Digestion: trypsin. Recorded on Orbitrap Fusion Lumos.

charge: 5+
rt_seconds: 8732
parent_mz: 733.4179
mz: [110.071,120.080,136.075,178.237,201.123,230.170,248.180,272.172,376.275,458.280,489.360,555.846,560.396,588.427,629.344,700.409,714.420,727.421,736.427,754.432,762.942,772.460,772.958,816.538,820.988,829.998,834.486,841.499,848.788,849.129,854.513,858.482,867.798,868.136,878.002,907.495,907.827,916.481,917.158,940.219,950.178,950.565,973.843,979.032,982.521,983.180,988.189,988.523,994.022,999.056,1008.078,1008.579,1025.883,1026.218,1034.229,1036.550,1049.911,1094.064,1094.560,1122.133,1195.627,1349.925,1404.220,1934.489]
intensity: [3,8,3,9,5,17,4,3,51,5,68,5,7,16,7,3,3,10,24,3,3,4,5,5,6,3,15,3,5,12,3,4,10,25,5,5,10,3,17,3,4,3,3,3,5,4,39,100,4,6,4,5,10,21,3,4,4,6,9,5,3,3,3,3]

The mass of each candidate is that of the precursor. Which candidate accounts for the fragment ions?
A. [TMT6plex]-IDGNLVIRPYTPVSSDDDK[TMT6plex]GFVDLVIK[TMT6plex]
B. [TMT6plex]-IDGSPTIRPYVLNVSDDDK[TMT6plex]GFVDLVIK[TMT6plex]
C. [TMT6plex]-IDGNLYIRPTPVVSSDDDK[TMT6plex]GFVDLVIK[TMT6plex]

It's A: [TMT6plex]-IDGNLVIRPYTPVSSDDDK[TMT6plex]GFVDLVIK[TMT6plex]. Ion types: b and y; matched: 18 for A, 13 for B and 15 for C.

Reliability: 99%
Fragment matches: 120.08 is imm(F); 136.08 is imm(Y); 230.17 is tag ion; 376.28 is y1; 458.28 is b2; 489.36 is y2; 555.85 is b8++; 588.43 is y3; 629.34 is b4; 727.42 is b11-H2O++; 736.43 is b11++; 816.54 is y5; 834.49 is b13++; 841.50 is b6; 848.79 is b19+++; 849.13 is b19+++ M+1; 867.80 is b20+++; 868.14 is b20+++ M+1; 878.00 is b14++; 979.03 is b16++; 988.19 is b23+++; 988.52 is b23+++ M+1; 1025.88 is b24+++; 1026.22 is b24+++ M+1; 1036.55 is b17++; 1094.06 is b18++; 1094.56 is b18++ M+1